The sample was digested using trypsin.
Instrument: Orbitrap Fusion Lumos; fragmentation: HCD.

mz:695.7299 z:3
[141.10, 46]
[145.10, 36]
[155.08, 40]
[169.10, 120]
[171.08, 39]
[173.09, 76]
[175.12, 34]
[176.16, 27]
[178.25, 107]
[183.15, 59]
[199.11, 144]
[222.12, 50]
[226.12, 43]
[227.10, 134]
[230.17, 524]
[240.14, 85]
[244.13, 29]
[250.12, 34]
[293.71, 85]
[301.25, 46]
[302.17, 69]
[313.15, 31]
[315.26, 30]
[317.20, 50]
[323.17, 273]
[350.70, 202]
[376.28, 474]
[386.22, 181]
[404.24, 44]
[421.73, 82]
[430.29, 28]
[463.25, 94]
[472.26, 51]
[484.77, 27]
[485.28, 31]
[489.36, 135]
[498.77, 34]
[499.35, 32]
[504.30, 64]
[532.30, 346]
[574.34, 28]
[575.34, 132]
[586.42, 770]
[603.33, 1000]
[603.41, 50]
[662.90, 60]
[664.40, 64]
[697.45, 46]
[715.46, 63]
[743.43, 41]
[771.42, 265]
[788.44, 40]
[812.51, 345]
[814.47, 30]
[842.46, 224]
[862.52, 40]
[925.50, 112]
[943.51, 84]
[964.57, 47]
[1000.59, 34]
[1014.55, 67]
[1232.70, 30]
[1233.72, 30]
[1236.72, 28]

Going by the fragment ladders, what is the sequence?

The precursor's neutral mass is 2084.168 Da, given m/z 695.7299 and charge 3+.

y ions in order from the C-terminus, measured from water plus a proton (19.018):
y1 376.28: +357.26 = K(+229.16)
y2 489.36: +113.08 = L/I
y3 586.42: +97.06 = P
y4 715.46: +129.04 = E
y5 812.51: +97.05 = P
y7 1000.59: +188.08 = a gap that may be G + M, or S + T (this step gives no order)
Remainder from the last y ion to MH+: 1084.59 = a gap, not read here

Stepping through the b ions from the N-terminus, beginning from a proton (1.007):
b1 317.20: +316.19 = S with the terminal +229.16
b2 404.24: +87.04 = S
b3 532.30: +128.06 = Q
b4 603.33: +71.03 = A
b6 771.42: +168.09 = a gap that may be A + P (this step gives no order)
b7 842.46: +71.04 = A
b8 943.51: +101.05 = T
b9 1014.55: +71.04 = A

b 1014.55 plus y 1000.59 differs from the neutral mass plus two protons by 71.04 = A

Together the steps give (tmt)-SSQA{168.09}ATAA{188.08}PEPLK(tmt), with each open stretch written as its mass. Leu and Ile weigh the same, so both are written L.

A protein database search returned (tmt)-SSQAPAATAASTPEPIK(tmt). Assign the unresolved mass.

168.09: PA, 168.090 by calculation
188.08: ST, 188.080 by calculation
Its calculated mass is 2084.152 Da, and the precursor gives 2084.168.

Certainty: firm, 99%
Labelled peaks: 141.10 internal-AP-CO, 145.10 internal-AT-CO, 155.08 internal-AT-H2O, 169.10 internal-AP, 173.09 internal-AT, 199.11 internal-TP, 226.12 internal-AAT-H2O, 227.10 internal-PE, 230.17 cleaved tag, 240.14 internal-APA, 244.13 internal-AAT, 293.71 y3^2, 317.20 b1, 376.28 y1, 404.24 b2, 489.36 y2, 504.30 a3, 532.30 b3, 575.34 a4, 586.42 y3, 603.33 b4, 697.45 y4-H2O, 715.46 y4, 743.43 a6, 771.42 b6, 812.51 y5, 814.47 a7, 842.46 b7, 925.50 b8-H2O, 943.51 b8, 1000.59 y7, 1014.55 b9